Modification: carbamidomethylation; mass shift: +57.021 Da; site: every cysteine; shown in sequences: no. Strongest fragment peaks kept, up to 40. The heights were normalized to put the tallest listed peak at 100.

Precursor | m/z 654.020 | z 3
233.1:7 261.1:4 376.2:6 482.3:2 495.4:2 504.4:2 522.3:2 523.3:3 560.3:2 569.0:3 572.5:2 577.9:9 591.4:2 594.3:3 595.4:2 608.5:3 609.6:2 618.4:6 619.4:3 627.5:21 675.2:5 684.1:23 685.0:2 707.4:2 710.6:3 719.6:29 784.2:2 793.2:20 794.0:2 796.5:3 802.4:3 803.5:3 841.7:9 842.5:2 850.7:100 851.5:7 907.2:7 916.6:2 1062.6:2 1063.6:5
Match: FLDFALVEQTPKPETPK
How sure: very strong
Formula: C92H142N20O27; Calculated monoisotopic mass: 1959.0353 Da; Bonds covered: 9 of 16; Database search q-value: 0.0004; Protein: P97 cilium adhesin paralog (mhp271, Q601D1); Neutral mass: 1959.038 Da
Interpreted peaks: y(15) 2+ = 850.7, y(13) 2+ = 719.6, y(12) 2+ = 684.1, y(11) 2+ = 627.5, y(14) 2+ = 793.2, y(15)-H2O 2+ = 841.7, y(10) 2+ = 577.9, y(16) 2+ = 907.2, a(2) = 233.1, b(3) = 376.2, y(11)-H2O 2+ = 618.4, b(9) = 1063.6, b(2) = 261.1, y(10)-H2O 2+ = 569.0, b(5) = 594.3, y(7) = 796.5, b(6) = 707.4

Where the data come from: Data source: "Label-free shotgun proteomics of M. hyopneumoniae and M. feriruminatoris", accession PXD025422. The study covers Mesomycoplasma hyopneumoniae 232 and Mycoplasma feriruminatoris. Sample details: strain: 232; material: cells; medium: Hayflick medium without glucose with 0.5% sodium pyruvate; time: 48 h growth. The digesting enzyme was trypsin. MS2 spectra: CID, acquired on LTQ Orbitrap Velos. Low-resolution MS/MS; allow 0.5 m/z on fragment masses.